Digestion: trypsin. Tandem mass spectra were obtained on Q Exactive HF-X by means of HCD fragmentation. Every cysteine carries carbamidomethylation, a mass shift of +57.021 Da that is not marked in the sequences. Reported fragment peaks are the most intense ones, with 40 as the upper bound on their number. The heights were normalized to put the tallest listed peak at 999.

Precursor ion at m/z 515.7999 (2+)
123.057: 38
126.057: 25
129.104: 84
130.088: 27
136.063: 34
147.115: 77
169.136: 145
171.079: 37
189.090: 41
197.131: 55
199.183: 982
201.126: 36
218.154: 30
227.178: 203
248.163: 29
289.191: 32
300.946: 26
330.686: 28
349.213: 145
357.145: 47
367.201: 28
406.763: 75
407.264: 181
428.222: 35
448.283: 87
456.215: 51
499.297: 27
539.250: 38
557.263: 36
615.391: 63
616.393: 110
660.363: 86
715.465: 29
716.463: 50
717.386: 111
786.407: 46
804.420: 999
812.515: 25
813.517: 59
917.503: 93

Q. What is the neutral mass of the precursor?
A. The value is 1029.585 Da, the product of (m/z − 1.00728) and 2.

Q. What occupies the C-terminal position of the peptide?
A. It is lysine (K).

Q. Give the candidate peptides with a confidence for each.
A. IISGPDVTTK
P(correct): 0.99

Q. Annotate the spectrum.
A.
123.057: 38 unassigned
126.057: 25 unassigned
129.104: 84 y1-H2O
130.088: 27 y1-NH3
136.063: 34 unassigned
147.115: 77 y1
169.136: 145 unassigned
171.079: 37 unassigned
189.090: 41 unassigned
197.131: 55 unassigned
199.183: 982 a2
201.126: 36 internal IS
218.154: 30 unassigned
227.178: 203 b2
248.163: 29 y2
289.191: 32 unassigned
300.946: 26 unassigned
330.686: 28 y6++
349.213: 145 y3
357.145: 47 internal SGPD
367.201: 28 unassigned
406.763: 75 unassigned
407.264: 181 unassigned
428.222: 35 unassigned
448.283: 87 y4
456.215: 51 unassigned
499.297: 27 unassigned
539.250: 38 unassigned
557.263: 36 unassigned
615.391: 63 unassigned
616.393: 110 unassigned
660.363: 86 y6
715.465: 29 unassigned
716.463: 50 unassigned
717.386: 111 y7
786.407: 46 y8-H2O
804.420: 999 y8
812.515: 25 unassigned
813.517: 59 unassigned
917.503: 93 y9

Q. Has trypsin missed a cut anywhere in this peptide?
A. Zero missed sites.